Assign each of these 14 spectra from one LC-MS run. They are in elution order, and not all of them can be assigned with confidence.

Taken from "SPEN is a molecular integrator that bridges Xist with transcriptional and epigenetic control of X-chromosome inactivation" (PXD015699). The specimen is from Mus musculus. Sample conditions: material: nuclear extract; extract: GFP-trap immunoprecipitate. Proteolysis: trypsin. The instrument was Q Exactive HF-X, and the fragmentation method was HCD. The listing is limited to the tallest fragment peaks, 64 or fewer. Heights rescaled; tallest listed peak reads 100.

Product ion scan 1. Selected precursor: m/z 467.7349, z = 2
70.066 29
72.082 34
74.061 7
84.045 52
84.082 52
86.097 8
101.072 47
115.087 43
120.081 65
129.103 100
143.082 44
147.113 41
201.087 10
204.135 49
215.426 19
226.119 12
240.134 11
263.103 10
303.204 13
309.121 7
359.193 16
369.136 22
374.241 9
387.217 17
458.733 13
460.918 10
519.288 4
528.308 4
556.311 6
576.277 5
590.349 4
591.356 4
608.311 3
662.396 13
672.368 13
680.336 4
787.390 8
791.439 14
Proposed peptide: FDGKQPDK
Chance of being right: 0.95
Fragment ions:
147.11	y1
359.19	y3
672.37	y6
787.39	y7
263.10	b2
576.28	b5
129.10	y1-H2O
458.73	p-H2O^2+
70.07	imm(P)
84.05	imm(Q-NH3)
84.08	imm(K-NH3)
101.07	imm(Q)
120.08	imm(F)

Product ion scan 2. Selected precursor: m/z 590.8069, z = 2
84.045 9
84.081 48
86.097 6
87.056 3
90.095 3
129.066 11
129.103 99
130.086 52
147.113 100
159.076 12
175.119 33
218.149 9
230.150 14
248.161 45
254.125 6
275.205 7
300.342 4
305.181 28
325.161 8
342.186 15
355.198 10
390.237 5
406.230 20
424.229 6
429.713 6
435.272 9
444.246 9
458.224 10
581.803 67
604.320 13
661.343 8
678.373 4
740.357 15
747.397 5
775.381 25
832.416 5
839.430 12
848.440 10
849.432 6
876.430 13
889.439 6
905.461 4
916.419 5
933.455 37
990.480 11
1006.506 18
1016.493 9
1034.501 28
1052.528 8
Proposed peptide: AGGRVYGNTGTK
Chance of being right: 0.99
Fragment ions:
147.11	y1
248.16	y2
305.18	y3
406.23	y4
740.36	y7
839.43	y8
129.07	b2
342.19	b4
604.32	b6
661.34	b7
775.38	b8
876.43	b9
933.46	b10
1034.50	b11
129.10	y1-H2O
130.09	y1-NH3
230.15	y2-H2O
325.16	b4-NH3
424.23	b5-NH3
429.71	b9-H2O^2+
916.42	b10-NH3
458.22	b10-H2O^2+
1016.49	b11-H2O
848.44	a9
905.46	a10
1006.51	a11
581.80	p-H2O^2+
159.08	internal-TG
84.08	imm(K-NH3)
87.06	imm(N)

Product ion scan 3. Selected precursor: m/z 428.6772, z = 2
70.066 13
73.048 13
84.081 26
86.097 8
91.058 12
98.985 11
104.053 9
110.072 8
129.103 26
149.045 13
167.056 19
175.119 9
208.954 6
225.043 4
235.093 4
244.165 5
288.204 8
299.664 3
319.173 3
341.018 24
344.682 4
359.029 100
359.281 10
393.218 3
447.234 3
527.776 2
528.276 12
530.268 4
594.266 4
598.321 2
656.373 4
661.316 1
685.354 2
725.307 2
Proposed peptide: MMM[+15.9949]QSGR
Chance of being right: 0.90
Fragment ions:
175.12	y1
319.17	y3
447.23	y4
594.27	y5
725.31	y6
530.27	y5-CH4SO
235.09	a2
104.05	imm(M)

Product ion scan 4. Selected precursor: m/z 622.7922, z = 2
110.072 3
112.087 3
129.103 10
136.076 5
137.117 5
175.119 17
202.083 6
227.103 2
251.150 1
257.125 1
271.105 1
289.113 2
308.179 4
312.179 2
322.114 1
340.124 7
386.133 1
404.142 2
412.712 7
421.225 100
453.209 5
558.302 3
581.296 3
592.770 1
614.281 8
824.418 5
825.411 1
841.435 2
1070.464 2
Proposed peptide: SNSDPEFHRR
Chance of being right: 0.90
Fragment ions:
175.12	y1
841.44	y6
421.23	y6^2+
202.08	b2
289.11	b3
404.14	b4
1070.46	b9
824.42	y6-NH3
412.71	y6-NH3^2+
271.11	b3-H2O
386.13	b4-H2O
614.28	p-NH3^2+
227.10	internal-PE
110.07	imm(H)
112.09	imm(R-NH3)

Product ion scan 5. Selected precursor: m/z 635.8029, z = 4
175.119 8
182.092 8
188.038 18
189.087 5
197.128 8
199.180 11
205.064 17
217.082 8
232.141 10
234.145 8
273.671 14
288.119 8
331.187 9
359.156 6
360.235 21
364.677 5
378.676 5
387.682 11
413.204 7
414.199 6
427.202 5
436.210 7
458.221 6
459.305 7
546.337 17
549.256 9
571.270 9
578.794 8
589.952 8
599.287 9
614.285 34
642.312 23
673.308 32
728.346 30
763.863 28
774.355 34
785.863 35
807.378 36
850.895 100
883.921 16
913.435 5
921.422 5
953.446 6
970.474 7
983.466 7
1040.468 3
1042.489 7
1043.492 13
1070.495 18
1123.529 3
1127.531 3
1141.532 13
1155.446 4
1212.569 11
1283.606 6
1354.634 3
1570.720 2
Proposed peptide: MRPSSNTPVSEAAAASDSKGTSSSSK
Chance of being right: 0.90
Fragment ions:
234.15	y2
983.47	y10
1070.50	y11
1141.53	y12
571.27	y12^2+
1212.57	y13
1283.61	y14
642.31	y14^2+
1354.63	y15
1570.72	y17
785.86	y17^2+
883.92	y19^2+
673.31	b6
774.36	b7
387.68	b7^2+
436.21	b8^2+
970.47	b9
1123.53	y12-H2O
378.68	b7-H2O^2+
427.20	b8-H2O^2+
953.45	b9-NH3
288.12	internal-SEA
359.16	internal-SEAA
413.20	internal-PVSE

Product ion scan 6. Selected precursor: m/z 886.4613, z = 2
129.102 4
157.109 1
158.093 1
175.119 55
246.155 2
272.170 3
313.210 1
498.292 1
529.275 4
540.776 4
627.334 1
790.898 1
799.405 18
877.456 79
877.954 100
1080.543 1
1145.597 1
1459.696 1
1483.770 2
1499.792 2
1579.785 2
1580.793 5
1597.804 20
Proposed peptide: RRANENSNIQVLSDR
Chance of being right: 0.90
Fragment ions:
175.12	y1
1145.60	y10
1459.70	y13
313.21	b2
498.29	b4
627.33	b5
1597.80	b14
799.41	b14^2+
157.11	y1-H2O
158.09	y1-NH3
1579.79	b14-H2O
1580.79	b14-NH3
790.90	b14-NH3^2+
877.46	p-H2O^2+
877.95	p-NH3^2+

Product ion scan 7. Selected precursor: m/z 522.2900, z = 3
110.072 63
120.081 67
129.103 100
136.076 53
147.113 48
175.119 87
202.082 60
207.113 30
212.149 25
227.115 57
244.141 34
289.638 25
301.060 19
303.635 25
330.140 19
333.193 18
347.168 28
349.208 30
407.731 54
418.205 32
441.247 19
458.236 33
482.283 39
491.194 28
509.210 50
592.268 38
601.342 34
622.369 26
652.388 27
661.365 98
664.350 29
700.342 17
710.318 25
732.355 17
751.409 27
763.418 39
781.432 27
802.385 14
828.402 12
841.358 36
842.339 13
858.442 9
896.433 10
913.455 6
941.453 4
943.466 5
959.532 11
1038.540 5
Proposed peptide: SRPPALEPERSLGR
Chance of being right: 0.90
Fragment ions:
175.12	y1
407.73	y7^2+
661.37	y12^2+
441.25	y12^3+
244.14	b2
622.37	b6
751.41	b7
227.12	b2-NH3

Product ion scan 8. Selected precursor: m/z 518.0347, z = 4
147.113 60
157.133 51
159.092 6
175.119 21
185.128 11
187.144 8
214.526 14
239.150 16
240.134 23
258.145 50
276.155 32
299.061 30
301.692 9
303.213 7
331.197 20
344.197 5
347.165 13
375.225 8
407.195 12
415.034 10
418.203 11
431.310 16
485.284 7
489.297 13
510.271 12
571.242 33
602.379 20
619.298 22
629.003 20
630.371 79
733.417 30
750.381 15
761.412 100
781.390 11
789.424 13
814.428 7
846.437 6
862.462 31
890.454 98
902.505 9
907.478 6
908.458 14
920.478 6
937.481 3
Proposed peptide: AIGSLKEVMTHINEDKRK
Chance of being right: 0.90
Fragment ions:
147.11	y1
303.21	y2
431.31	y3
789.42	y6
902.51	y7
750.38	y12^2+
814.43	y13^2+
629.00	y16^3+
185.13	b2
862.46	y14-NH3^2+
157.13	a2
240.13	internal-IGS-H2O
258.15	internal-IGS

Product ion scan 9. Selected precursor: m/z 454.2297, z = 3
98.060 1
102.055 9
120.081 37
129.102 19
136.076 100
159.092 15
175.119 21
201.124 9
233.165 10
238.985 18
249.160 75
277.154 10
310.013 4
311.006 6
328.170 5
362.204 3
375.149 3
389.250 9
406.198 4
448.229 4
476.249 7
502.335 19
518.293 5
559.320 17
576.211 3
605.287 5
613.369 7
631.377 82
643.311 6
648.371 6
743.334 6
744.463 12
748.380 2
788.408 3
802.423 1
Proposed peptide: MPVSIDLENSQK
Chance of being right: 0.90
Fragment ions:
362.20	y3
476.25	y4
605.29	y5
328.17	b3
643.31	b6
129.10	y1-H2O
448.23	p-H2O^3+
102.06	imm(E)

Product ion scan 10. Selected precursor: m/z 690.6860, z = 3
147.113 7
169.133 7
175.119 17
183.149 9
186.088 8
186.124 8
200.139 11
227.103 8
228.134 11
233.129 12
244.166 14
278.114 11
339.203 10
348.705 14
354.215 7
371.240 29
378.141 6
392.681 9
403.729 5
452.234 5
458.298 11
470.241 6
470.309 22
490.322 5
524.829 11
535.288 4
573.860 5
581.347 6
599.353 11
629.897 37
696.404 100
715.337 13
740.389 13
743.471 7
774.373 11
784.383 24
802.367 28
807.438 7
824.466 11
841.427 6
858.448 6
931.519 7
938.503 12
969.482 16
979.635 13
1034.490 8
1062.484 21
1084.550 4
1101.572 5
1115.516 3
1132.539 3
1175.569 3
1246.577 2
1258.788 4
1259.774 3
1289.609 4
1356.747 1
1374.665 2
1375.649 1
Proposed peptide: MPLQSQVGQYNQPEVPVR
Chance of being right: 0.99
Fragment ions:
175.12	y1
371.24	y3
186.12	y3^2+
470.31	y4
599.35	y5
696.40	y6
348.71	y6^2+
824.47	y7
938.50	y8
1101.57	y9
470.24	b4
841.43	b8
969.48	b9
1132.54	b10
1246.58	b11
1374.67	b12
354.22	y3-NH3
581.35	y5-H2O
807.44	y7-NH3
403.73	y7-H2O^2+
1084.55	y9-NH3
452.23	b4-H2O
1115.52	b10-NH3
186.09	internal-GQ
200.14	internal-QV-CO
227.10	internal-PE
228.13	internal-QV
278.11	internal-YN
339.20	internal-PLQ

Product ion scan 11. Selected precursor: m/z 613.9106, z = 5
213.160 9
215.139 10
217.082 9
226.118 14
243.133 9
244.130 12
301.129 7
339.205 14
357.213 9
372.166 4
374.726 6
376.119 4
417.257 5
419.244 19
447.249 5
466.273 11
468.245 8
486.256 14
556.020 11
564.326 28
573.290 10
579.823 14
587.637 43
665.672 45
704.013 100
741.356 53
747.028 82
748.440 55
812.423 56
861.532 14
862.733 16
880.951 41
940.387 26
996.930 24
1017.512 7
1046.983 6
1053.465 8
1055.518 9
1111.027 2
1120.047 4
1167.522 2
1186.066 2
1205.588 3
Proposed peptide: VIAQYHAVMNDHHTSEEELLAIFNRK
Chance of being right: 0.60
Alternatives: none of these (confidence 0.40)
Fragment ions:
417.26	y3
564.33	y4
339.21	y5^2+
748.44	y6
374.73	y6^2+
861.53	y7
213.16	b2
1186.07	b21-H2O^2+

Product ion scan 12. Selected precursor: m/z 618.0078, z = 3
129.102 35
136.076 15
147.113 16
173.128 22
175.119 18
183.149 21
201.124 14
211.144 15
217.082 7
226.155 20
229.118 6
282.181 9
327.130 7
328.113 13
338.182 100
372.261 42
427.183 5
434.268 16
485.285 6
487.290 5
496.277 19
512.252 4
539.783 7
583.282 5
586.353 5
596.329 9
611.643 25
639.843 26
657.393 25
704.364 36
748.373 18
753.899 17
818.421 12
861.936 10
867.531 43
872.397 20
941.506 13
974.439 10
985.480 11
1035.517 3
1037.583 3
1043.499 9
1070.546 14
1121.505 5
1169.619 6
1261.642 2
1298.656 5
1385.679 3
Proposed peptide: APMGPLTM[+15.9949]GLPLAVDPKK
Chance of being right: 0.45
Alternatives: APM[+15.9949]GPLTMGLPLAVDPKK (confidence 0.45)
Fragment ions for the leading candidate:
147.11	y1
372.26	y3
487.29	y4
586.35	y5
657.39	y6
867.53	y8
434.27	y8^2+
872.40	b9
985.48	b10
129.10	y1-H2O
282.18	internal-PLA
496.28	internal-PLAVD

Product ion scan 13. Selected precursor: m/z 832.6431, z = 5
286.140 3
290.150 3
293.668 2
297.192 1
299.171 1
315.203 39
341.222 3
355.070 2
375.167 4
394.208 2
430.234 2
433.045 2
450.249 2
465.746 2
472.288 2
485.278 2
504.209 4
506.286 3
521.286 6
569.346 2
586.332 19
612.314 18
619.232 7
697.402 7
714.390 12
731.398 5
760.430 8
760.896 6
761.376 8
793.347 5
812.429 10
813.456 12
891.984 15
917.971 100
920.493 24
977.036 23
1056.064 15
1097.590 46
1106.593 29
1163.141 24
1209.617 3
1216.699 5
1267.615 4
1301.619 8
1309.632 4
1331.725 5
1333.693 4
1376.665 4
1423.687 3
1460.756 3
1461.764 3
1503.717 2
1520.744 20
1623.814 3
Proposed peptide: AIRNIEMTQEDVRLIGLSATLPNYEDVATFLRVDPAK
Chance of being right: 0.90
Fragment ions:
315.20	y3
430.23	y4
1216.70	y11
1331.73	y12
1460.76	y13
1623.81	y14
812.43	y14^2+
917.97	y16^2+
612.31	y16^3+
697.40	b6
1301.62	b11
891.98	b15^2+
920.49	b16^2+
977.04	b17^2+
1056.06	b19^2+
1106.59	b20^2+
1163.14	b21^2+
297.19	y3-H2O
1097.59	b20-H2O^2+
286.14	internal-DVA
375.17	internal-PNY
504.21	internal-PNYE
1461.76	y13 isotope

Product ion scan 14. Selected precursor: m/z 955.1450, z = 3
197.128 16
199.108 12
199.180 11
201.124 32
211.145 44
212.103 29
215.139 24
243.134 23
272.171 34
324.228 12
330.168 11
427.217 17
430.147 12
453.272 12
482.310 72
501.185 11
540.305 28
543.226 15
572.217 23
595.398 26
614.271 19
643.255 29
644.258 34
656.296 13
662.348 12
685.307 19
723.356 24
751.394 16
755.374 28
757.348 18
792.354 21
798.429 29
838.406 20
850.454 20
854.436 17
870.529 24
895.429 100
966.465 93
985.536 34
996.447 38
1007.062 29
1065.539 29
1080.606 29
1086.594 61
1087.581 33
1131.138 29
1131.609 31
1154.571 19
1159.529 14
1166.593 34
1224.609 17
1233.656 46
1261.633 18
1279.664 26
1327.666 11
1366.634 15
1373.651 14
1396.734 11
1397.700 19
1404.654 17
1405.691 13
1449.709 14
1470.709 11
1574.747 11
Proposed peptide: IESPIPNPSGTESGTYFTDFQLPLPR
Chance of being right: 0.99
Fragment ions:
272.17	y2
482.31	y4
595.40	y5
870.53	y7
985.54	y8
1086.59	y9
1233.66	y10
1396.73	y11
243.13	b2
330.17	b3
427.22	b4
540.31	b5
751.39	b7
1366.63	b14
1449.71	b15-H2O
215.14	a2
324.23	internal-LPL